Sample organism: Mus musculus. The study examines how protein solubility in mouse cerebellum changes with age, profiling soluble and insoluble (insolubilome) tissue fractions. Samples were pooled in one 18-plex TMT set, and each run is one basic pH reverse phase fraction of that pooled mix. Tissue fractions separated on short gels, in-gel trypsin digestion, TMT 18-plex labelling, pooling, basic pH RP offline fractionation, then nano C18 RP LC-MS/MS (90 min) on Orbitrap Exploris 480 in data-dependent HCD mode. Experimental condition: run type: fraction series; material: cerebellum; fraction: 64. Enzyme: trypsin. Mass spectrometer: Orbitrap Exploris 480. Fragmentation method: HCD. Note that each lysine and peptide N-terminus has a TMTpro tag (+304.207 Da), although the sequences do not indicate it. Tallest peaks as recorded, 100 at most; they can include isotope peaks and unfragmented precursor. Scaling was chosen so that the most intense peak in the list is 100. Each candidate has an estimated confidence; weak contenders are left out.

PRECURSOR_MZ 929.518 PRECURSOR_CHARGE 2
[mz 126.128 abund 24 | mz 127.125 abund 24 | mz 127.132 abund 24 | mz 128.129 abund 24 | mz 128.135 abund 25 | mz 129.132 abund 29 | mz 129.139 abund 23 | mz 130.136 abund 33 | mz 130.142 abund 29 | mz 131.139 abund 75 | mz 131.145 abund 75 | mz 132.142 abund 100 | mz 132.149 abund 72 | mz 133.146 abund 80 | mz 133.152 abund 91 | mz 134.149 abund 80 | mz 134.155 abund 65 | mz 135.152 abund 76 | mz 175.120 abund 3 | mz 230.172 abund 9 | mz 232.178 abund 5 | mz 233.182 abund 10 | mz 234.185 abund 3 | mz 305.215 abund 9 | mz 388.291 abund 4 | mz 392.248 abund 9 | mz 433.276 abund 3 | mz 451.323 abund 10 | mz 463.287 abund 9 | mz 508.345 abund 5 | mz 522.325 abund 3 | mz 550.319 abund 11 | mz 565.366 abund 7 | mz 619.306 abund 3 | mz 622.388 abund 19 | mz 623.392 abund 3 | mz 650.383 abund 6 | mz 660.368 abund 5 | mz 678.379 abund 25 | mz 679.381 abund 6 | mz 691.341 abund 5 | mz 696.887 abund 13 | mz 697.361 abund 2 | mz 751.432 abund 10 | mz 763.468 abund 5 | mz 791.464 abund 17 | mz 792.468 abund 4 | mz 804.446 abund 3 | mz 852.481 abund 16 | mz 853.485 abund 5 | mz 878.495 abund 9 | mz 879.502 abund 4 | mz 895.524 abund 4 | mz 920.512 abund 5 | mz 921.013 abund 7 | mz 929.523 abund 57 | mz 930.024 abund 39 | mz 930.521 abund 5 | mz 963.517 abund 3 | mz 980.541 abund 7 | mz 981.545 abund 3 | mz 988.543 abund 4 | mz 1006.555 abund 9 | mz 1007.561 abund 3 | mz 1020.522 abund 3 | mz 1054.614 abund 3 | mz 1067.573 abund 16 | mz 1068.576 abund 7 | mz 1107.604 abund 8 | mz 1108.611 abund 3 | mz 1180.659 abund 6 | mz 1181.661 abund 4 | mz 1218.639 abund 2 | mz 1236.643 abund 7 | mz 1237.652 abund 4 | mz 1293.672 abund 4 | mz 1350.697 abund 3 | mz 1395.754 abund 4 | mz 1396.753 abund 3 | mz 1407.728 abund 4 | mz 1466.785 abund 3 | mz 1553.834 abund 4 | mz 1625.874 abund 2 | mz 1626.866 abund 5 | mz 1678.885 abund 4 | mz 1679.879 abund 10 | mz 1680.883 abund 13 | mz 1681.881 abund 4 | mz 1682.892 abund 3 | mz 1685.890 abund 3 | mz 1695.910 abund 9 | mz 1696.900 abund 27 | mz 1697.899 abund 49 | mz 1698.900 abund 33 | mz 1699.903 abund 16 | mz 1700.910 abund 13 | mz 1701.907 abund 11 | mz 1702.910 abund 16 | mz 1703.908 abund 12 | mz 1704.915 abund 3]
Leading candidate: SASQLSQTEGGGK [near certain, 99%]
PTMs: only the fixed ones
Formula: C65[13C]14H134N18[15N]4O28
Monoisotopic mass: 1857.0089 Da
Intensity explained: 81%
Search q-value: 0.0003
From protein: Regulating synaptic membrane exocytosis protein 2 (Rims2, Q9EQZ7)
Assigned peaks:
- y1, 451.323
- y2, 508.345
- y3, 565.366
- y4, 622.388
- y5, 751.432
- y6, 852.481
- y7, 980.541
- y8, 1067.573
- y9, 1180.659
- y11, 1395.754
- y12, 1466.785
- b1, 392.248
- b2, 463.287
- b3, 550.319
- b4, 678.379
- b5, 791.464
- b6, 878.495
- b7, 1006.555
- b8, 1107.604
- b9, 1236.643
- b10, 1293.672
- b11, 1350.697
- y7-NH3, 963.517
- b4-H2O, 660.368
- b7-H2O, 988.543
- b9-H2O, 1218.639
- a3, 522.325
- a4, 650.383
- a5, 763.468
- precursor-H2O++, 920.512
- precursor-NH3++, 921.013
- precursor++, 929.523
- intact tag, 305.215
- reporter ion, 126.128
- reporter ion, 127.125
- reporter ion, 127.132
- reporter ion, 128.129
- reporter ion, 128.135
- reporter ion, 129.132
- reporter ion, 129.139
- reporter ion, 130.136
- reporter ion, 130.142
- reporter ion, 131.139
- reporter ion, 131.145
- reporter ion, 132.142
- reporter ion, 132.149
- reporter ion, 133.146
- reporter ion, 133.152
- reporter ion, 134.149
- reporter ion, 134.155
- reporter ion, 135.152
- y4 isotope, 623.392
- b4 isotope, 679.381
- b5 isotope, 792.468
- y6 isotope, 853.485
- b6 isotope, 879.502
- precursor++ isotope, 930.024
- precursor++ 2nd isotope, 930.521
- y7 isotope, 981.545
- b7 isotope, 1007.561
- y8 isotope, 1068.576
- b8 isotope, 1108.611
- y9 isotope, 1181.661
- b9 isotope, 1237.652
- y11 isotope, 1396.753